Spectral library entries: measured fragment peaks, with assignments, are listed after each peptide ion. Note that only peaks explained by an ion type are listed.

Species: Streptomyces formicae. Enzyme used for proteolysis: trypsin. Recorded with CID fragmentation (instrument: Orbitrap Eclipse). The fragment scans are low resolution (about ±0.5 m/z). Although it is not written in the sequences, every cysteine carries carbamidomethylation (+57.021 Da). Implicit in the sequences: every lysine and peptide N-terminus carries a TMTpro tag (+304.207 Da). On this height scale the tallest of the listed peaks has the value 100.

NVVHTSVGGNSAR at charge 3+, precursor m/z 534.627
377.71 = 12% "b4²⁺",
428.20 = 9% "b5²⁺",
512.31 = 10% "b7-H2O²⁺",
528.84 = 100% "precursor-H2O³⁺",
561.24 = 11% "y6",
562.20 = 4% "y6 isotope",
617.37 = 16% "b3",
618.34 = 4% "b3 isotope",
660.34 = 6% "y7",
747.36 = 10% "y8",
848.35 = 8% "y9",
849.39 = 5% "y9 isotope"
Probability correct: 99%